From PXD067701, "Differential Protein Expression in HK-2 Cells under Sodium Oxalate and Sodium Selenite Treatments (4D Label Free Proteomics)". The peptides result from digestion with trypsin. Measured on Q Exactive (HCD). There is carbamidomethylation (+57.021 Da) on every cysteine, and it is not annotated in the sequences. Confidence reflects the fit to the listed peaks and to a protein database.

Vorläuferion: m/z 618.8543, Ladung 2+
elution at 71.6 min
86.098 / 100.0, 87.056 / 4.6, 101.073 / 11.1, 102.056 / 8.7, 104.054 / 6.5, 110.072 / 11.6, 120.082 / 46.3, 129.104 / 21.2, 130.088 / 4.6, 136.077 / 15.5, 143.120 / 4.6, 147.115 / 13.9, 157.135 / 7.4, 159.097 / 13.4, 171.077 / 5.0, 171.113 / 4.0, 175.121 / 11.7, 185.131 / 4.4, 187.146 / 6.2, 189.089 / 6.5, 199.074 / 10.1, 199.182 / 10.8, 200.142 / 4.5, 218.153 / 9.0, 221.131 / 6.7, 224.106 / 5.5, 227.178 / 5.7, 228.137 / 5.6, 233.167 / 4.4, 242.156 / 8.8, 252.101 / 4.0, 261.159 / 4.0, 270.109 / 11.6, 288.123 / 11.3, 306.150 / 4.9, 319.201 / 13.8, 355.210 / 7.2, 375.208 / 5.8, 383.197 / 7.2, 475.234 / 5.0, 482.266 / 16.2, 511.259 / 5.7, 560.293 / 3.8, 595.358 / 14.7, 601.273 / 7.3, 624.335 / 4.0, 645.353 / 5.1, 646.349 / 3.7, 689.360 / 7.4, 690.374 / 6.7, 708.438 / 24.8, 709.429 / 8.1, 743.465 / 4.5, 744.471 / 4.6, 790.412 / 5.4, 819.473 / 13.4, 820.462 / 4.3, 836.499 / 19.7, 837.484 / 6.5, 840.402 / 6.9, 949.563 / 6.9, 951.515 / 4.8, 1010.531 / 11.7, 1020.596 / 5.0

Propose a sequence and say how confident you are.
- ESALQLLYTAK | very strong

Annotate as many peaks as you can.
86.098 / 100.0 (immonium L/I), 87.056 / 4.6 (?), 101.073 / 11.1 (immonium Q), 102.056 / 8.7 (a1), 104.054 / 6.5 (?), 110.072 / 11.6 (?), 120.082 / 46.3 (?), 129.104 / 21.2 (y1-H2O), 130.088 / 4.6 (y1-NH3), 136.077 / 15.5 (immonium Y), 143.120 / 4.6 (?), 147.115 / 13.9 (y1), 157.135 / 7.4 (int. AL-CO), 159.097 / 13.4 (?), 171.077 / 5.0 (?), 171.113 / 4.0 (?), 175.121 / 11.7 (?), 185.131 / 4.4 (int. AL), 187.146 / 6.2 (?), 189.089 / 6.5 (a2), 199.074 / 10.1 (b2-H2O), 199.182 / 10.8 (int. LL-CO), 200.142 / 4.5 (y2-H2O), 218.153 / 9.0 (y2), 221.131 / 6.7 (?), 224.106 / 5.5 (?), 227.178 / 5.7 (int. LL), 228.137 / 5.6 (?), 233.167 / 4.4 (?), 242.156 / 8.8 (?), 252.101 / 4.0 (?), 261.159 / 4.0 (?), 270.109 / 11.6 (b3-H2O), 288.123 / 11.3 (b3), 306.150 / 4.9 (?), 319.201 / 13.8 (y3), 355.210 / 7.2 (?), 375.208 / 5.8 (?), 383.197 / 7.2 (b4-H2O), 475.234 / 5.0 (?), 482.266 / 16.2 (y4), 511.259 / 5.7 (b5-H2O), 560.293 / 3.8 (?), 595.358 / 14.7 (y5), 601.273 / 7.3 (?), 624.335 / 4.0 (?), 645.353 / 5.1 (?), 646.349 / 3.7 (?), 689.360 / 7.4 (?), 690.374 / 6.7 (?), 708.438 / 24.8 (y6), 709.429 / 8.1 (?), 743.465 / 4.5 (?), 744.471 / 4.6 (?), 790.412 / 5.4 (?), 819.473 / 13.4 (y7-NH3), 820.462 / 4.3 (?), 836.499 / 19.7 (y7), 837.484 / 6.5 (?), 840.402 / 6.9 (?), 949.563 / 6.9 (?), 951.515 / 4.8 (?), 1010.531 / 11.7 (?), 1020.596 / 5.0 (?)

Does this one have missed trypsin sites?
The peptide contains none.

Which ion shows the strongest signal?
The signal at m/z 86.098 corresponds to immonium L/I, namely the immonium ion of leucine or isoleucine.